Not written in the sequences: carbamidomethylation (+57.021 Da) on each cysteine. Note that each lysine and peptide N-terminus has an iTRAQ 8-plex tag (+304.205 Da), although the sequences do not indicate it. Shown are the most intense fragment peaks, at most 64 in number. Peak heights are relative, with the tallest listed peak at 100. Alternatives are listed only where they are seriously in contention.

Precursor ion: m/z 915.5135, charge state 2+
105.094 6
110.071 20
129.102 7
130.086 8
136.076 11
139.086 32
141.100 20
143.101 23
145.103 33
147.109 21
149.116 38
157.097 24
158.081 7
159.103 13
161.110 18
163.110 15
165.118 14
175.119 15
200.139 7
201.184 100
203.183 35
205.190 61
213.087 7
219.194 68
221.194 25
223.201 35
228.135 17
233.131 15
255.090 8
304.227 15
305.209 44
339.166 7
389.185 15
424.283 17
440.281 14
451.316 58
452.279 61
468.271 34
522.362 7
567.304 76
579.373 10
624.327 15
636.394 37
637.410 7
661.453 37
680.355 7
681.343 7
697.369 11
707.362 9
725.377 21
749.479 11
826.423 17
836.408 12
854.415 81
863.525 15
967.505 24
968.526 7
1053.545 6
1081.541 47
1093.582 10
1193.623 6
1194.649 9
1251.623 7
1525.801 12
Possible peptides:
* FDGTEINIGGAK, 99%
Modifications: only the fixed ones; Formula: C67[13C]14H132N20[15N]2O25; Error: -1.1 ppm; Backbone bonds with an ion: 10 of 11; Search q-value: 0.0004; From protein: 20 kDa chaperonin, chloroplastic (PTTT1_LOCUS7215, A0A8J9SZJ8); Taxon: Phaeodactylum tricornutum; Order taken from the database: G10-A11
Interpreted peaks:
228.135 IGG internal
305.209 tag ion
424.283 a1
451.316 y1
452.279 b1
567.304 b2
579.373 y3
624.327 b3
636.394 y4
707.362 b4-H2O
725.377 b4
749.479 y5
826.423 a5
836.408 b5-H2O
854.415 b5
863.525 y6
967.505 b6
1053.545 a7
1081.541 b7

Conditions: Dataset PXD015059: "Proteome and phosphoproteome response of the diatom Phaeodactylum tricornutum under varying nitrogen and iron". Taxonomy: Phaeodactylum tricornutum. Experimental condition: material: cells. Protease used: trypsin. Measurements were performed with LTQ Orbitrap Velos as the instrument.